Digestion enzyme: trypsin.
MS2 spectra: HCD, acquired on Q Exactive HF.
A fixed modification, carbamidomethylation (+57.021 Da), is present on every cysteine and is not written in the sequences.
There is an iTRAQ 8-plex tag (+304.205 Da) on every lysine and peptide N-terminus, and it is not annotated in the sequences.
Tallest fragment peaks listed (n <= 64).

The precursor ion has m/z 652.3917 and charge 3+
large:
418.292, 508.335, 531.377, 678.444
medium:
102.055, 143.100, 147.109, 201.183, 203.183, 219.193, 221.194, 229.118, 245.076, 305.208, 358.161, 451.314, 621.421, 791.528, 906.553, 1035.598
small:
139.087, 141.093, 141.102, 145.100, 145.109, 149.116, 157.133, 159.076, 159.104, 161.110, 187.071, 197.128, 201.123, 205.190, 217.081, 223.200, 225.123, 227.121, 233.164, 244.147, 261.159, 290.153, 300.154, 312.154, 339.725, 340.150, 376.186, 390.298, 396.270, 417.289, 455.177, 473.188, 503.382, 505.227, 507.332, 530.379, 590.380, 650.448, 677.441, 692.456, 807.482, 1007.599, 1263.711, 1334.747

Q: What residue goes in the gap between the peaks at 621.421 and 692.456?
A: With a residue mass of 71.037, alanine (A) matches the gap of 71.035.

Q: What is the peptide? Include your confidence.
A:
- IIFIDELDAIGK - 99%

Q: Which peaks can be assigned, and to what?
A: immonium E (102.055) | int DA-CO (159.076) | int DA (187.071) | int ID-CO (201.123) | int DE-CO (217.081) | int ID (229.118) | int IF-CO (233.164) | int DE (245.076) | int IF (261.159) | int LDA (300.154) | intact tag (305.208) | int IDE-H2O (340.150) | int IDE (358.161) | int FID (376.186) | a1 (390.298) | b1 (418.292) | y1 (451.314) | int DELD (473.188) | a2 (503.382) | int FIDE (505.227) | y2 (508.335) | b2 (531.377) | y3 (621.421) | a3 (650.448) | b3 (678.444) | y4 (692.456) | b4 (791.528) | y5 (807.482) | b5 (906.553) | a6 (1007.599) | b6 (1035.598) | b8 (1263.711) | b9 (1334.747)

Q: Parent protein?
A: ATP-dependent zinc metalloprotease FtsH (ftsH, B0JLZ6), residues 299 to 310.

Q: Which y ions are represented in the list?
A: y1, y2, y3, y4 and y5.

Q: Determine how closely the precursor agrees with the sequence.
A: The calculated m/z comes out at 652.3940, for an error of -3.5 ppm.

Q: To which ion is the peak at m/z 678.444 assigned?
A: Ion: b3. m/z: 678.444. Corresponds to the first 3 residues (IIF), charge 1+.